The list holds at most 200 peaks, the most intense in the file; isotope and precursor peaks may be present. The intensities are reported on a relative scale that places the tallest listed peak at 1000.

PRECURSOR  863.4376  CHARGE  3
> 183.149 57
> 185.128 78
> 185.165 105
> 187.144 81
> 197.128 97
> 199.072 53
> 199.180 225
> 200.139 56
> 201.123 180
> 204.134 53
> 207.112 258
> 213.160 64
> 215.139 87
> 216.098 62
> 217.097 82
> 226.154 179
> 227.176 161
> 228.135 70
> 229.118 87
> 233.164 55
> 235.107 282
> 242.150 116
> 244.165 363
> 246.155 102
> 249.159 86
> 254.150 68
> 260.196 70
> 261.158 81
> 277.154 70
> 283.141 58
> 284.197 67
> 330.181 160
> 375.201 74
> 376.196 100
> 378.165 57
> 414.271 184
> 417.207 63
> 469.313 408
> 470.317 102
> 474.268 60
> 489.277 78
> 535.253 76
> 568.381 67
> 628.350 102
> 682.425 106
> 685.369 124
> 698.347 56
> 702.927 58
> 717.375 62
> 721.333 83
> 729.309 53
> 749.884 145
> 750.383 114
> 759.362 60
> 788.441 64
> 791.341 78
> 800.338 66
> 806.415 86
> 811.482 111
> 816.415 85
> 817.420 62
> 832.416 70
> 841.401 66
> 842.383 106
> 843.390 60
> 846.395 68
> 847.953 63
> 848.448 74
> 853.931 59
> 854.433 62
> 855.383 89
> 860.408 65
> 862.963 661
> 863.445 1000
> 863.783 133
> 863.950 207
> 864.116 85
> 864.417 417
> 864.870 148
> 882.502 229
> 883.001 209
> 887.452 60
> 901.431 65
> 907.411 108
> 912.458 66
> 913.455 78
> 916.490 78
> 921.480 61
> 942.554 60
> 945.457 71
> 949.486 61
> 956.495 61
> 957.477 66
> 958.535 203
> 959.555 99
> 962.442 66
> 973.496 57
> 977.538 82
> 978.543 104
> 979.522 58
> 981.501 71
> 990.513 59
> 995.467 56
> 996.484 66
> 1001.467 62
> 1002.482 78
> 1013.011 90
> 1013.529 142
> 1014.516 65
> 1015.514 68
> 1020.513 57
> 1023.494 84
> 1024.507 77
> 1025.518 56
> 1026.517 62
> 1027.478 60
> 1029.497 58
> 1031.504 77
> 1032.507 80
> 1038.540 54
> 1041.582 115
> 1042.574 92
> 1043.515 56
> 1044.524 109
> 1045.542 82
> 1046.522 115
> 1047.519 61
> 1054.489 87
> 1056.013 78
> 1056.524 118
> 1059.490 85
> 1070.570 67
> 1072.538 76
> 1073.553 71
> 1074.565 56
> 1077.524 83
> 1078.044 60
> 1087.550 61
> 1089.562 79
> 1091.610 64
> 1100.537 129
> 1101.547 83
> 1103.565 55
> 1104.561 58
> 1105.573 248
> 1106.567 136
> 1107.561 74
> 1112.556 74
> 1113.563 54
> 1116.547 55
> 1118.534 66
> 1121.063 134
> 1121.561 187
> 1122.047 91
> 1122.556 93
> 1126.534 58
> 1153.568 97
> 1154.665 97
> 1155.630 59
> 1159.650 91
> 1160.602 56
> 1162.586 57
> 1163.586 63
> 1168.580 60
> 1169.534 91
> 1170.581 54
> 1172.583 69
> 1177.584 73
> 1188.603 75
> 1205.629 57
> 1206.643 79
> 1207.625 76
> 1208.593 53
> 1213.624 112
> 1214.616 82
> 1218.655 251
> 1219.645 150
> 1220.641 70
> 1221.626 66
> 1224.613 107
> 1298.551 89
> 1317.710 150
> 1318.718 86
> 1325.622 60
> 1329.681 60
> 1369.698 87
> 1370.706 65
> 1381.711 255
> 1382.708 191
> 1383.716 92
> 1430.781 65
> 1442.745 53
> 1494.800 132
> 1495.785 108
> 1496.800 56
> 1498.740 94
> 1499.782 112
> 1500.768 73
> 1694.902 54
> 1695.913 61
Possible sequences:
* FSLSENSESLLYLM(+15.99)FENVPKPK [99%]
Modified residues: oxidation on M14; Molecular formula: C118H182N26O37S; Monoisotopic mass: 2587.2880 Da; Precursor mass error: +1.1 ppm; Bond coverage: 14 of 21; Measured neutral mass: 2587.291 Da; Order taken from the database: F1-S2, N6-E8, S9-L10, F15-E16, P19-K20, P21-K22
Interpreted peaks: 469.313 -> y4; 244.165 -> y2; 235.107 -> b2; 207.112 -> a2; 1381.711 -> y11; 1218.655 -> y10; 1105.573 -> y9; 958.535 -> y8; 1382.708 -> y11 13C; 1121.561 -> y19++ 13C; 226.154 -> y2-H2O; 330.181 -> b3-H2O; 1317.710 -> y11-CH4SO; 1106.567 -> y9 13C; 1121.063 -> y19++; 1494.800 -> y12; 682.425 -> y6; 470.317 -> y4 13C; 1383.716 -> y11 13C2; 1013.011 -> y17++; 1318.718 -> y11-CH4SO 13C; 1077.524 -> y18++; 1045.542 -> y18-CH4SO++; 217.097 -> b2-H2O; 1107.561 -> y9 13C2; 1112.556 -> y19-NH3++; 848.448 -> y14++ 13C; 1177.584 -> y20++; 568.381 -> y5; 417.207 -> b4-H2O; 847.953 -> y14++; 1087.550 -> y9-H2O; 1695.913 -> y14 13C; 1168.580 -> y20-H2O++; 1694.902 -> y14

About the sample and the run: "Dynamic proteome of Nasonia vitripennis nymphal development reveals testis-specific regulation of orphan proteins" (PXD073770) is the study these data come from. The material is from Nasonia vitripennis. Enzymatic digestion was performed using trypsin. Data acquired on Q Exactive HF.